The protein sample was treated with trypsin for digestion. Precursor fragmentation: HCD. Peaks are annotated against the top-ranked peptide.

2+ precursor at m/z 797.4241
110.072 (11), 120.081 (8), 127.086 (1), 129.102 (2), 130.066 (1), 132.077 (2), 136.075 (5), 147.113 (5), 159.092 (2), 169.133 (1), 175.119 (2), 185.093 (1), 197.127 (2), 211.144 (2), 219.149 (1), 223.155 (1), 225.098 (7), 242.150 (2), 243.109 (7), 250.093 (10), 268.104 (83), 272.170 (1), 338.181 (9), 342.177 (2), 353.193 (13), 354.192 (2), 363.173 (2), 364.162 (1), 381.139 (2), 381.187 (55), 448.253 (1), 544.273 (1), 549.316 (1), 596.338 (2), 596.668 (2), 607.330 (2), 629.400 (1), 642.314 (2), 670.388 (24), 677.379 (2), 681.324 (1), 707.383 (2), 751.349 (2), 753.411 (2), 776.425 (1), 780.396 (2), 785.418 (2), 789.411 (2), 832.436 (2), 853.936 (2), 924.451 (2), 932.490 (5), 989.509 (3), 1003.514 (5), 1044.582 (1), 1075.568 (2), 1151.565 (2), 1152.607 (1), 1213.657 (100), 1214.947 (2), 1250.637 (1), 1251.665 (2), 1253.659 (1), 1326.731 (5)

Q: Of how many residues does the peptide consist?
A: 14 residues.

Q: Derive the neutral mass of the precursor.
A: With 1.00728 as the proton mass, (m/z − 1.00728) × 2 = 1592.834 Da.

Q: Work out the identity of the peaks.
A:
y1: 175.119
y2: 272.170
y6: 670.388
y7: 785.418
y8: 932.490
y9: 1003.514
y11: 1213.657
y11++: 607.330
y12: 1326.731
b2: 268.104
b3: 381.187
b8: 924.451
b2-H2O: 250.093
b3-H2O: 363.173
a3: 353.193
internal IP: 211.144
internal PLAFD: 544.273
immonium H: 110.072
immonium F: 120.081

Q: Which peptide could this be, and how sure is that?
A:
* (+43.01)-SHIPLAFDPTSIPR - very strong, 99%

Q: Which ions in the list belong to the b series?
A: b2, b3 and b8.

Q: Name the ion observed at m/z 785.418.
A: mz=785.418; ion=y7; description=the last 7 residues (DPTSIPR), charge 1+